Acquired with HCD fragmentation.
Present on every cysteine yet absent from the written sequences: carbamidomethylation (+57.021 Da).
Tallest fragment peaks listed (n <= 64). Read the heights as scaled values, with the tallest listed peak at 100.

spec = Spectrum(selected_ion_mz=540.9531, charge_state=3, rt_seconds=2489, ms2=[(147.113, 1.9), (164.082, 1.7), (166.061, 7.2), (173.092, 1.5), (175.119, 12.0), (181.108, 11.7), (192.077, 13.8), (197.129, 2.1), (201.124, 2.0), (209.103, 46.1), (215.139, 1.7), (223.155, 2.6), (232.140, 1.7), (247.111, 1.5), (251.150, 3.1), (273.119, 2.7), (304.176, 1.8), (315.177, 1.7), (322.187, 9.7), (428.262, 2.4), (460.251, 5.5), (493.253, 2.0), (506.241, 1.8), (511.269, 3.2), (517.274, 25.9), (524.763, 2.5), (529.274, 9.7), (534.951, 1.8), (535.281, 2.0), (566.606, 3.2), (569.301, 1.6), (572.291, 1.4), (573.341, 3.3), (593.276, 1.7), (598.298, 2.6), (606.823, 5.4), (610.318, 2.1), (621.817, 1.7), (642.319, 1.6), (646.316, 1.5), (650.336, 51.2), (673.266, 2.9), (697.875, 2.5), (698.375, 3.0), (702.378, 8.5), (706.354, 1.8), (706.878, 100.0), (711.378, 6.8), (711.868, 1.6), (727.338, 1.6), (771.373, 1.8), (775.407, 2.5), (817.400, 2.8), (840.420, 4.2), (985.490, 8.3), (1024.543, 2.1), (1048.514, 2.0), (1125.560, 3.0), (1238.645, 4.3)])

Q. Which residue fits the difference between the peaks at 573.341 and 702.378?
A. Gap: 129.037 | Match: glutamate (E) | Residue mass: 129.043

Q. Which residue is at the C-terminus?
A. R, arginine.

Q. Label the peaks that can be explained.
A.
706.878 y13²⁺
650.336 y12²⁺
209.103 b2
517.274 y14³⁺
175.119 y1
181.108 a2
322.187 b3
702.378 y6
985.490 y9
460.251 y4
606.823 y11²⁺
573.341 y5
251.150 int HL
698.375 y13-H2O²⁺+i
817.400 y7
273.119 y2-NH3
223.155 int HL-CO
775.407 y14²⁺
524.763 b10²⁺
697.875 y13-H2O²⁺
428.262 int LSAR
535.281 p-NH3³⁺
493.253 y9²⁺
201.124 int LS
1048.514 b10
534.951 p-H2O³⁺
304.176 b3-H2O
315.177 int SAR

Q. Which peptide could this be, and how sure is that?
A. AHLSARPADEIAVDR
Conf.: firm, 99%